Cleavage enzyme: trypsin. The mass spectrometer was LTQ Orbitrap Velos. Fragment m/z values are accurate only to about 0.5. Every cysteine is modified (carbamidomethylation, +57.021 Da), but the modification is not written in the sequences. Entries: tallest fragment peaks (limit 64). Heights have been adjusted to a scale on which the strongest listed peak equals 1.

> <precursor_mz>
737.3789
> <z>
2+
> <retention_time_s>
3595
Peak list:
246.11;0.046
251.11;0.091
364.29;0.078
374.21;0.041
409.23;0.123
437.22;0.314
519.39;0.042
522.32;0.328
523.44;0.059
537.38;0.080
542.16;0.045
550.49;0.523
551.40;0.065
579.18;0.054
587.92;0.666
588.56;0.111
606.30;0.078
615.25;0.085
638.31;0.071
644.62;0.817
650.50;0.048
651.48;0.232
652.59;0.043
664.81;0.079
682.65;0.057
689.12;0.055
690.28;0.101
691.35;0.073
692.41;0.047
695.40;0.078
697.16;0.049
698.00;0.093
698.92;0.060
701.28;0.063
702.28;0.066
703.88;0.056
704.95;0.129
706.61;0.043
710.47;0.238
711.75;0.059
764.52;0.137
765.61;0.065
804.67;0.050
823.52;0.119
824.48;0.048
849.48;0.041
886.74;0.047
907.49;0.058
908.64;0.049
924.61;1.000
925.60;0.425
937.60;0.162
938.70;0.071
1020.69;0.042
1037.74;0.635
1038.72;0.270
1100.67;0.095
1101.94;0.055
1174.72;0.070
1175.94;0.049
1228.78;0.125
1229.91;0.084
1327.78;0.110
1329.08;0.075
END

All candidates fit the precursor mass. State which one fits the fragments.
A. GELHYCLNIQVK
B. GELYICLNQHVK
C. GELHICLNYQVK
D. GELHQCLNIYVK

C

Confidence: firm
Peak labels:
924.61,y7
644.62,y10^2
587.92,y9^2
1037.74,y8
550.49,b5
925.60,y7 iso1
437.22,b4
1038.72,y8 iso1
710.47,b6
651.48,y5
937.60,b8
764.52,y6
1228.78,b10
409.23,a4
823.52,b7
1327.78,b11
1100.67,b9
615.25,b10^2
1229.91,b10 iso1
537.38,y4
938.70,b8 iso1
1174.72,y9
765.61,y6 iso1
551.40,b5 iso1
907.49,y7-17
824.48,b7 iso1
652.59,y5 iso1
1020.69,y8-17